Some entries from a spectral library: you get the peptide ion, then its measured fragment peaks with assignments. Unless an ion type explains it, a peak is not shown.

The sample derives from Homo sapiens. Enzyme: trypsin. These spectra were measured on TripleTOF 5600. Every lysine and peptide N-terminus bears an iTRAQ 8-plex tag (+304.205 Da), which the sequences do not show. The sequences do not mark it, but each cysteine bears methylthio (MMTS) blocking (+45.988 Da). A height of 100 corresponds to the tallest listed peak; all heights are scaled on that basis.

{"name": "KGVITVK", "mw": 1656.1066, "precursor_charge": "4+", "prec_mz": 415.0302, "mz_values": [451.315, 794.529, 893.593, 433.304, 737.506, 305.211, 550.383, 651.429, 1089.720, 1006.685], "intensity_values": [100, 45, 39, 25, 25, 20, 16, 15, 13, 12], "ann": ["y1", "b2", "b3", "y1-H2O", "b1", "tag ion", "y2", "y3", "b5-H2O", "b4"]}
Assignment confidence: 0.90